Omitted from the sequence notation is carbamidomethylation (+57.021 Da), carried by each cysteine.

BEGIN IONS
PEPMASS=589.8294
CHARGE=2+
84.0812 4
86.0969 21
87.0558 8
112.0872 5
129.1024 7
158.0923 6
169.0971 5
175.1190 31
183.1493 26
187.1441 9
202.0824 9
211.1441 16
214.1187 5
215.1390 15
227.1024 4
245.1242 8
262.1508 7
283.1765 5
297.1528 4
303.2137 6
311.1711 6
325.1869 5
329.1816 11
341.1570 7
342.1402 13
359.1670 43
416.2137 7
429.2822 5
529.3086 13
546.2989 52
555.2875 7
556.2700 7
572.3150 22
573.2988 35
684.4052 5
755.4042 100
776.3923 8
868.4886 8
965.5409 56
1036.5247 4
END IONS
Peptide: GGVPLPEPEKR
Assignment confidence: almost certain
Calculated mass: 1177.6455 Da; Error: -1.1 ppm; Explained intensity: 52%; Bonds covered: 6 of 10; Protein: Quinoprotein glucose dehydrogenase (NCAV_0169, A0A2K5AP33); Residues: 27-37; Taxon: Candidatus Nitrosocaldus; Neutral mass: 1177.644 Da; Residues the ladder does not order: G1-V3, P6-E7, P8-E9
Fragment matches: [(175.1190, "y_1"), (303.2137, "y_2"), (529.3086, "y_4"), (755.4042, "y_6"), (868.4886, "y_7"), (965.5409, "y_8"), (214.1187, "b_3"), (311.1711, "b_4"), (158.0923, "y_1-NH3"), (87.0558, "a_2"), (283.1765, "a_4"), (183.1493, "internal PL-CO"), (211.1441, "internal PL"), (227.1024, "internal PE"), (84.0812, "imm(K-NH3)"), (86.0969, "imm(L/I)"), (112.0872, "imm(R-NH3)")]

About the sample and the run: The origin of the sample is Candidatus Nitrosocaldus cavascurensis. Experimental condition: material: cell membrane fraction; medium: freshwater medium with 1 mM ammonium chloride and 1 mM pyruvate; setting: bioreactor batch culture at 68 °C, pH 7.0; extract: n-dodecyl-beta-D-maltoside solubilized membrane proteins, blue-native PAGE gel bands. Proteins were digested with trypsin. Spectrometer: Q Exactive HF. Fragment peaks have been charge-reduced to 1+ wherever their charge could be determined.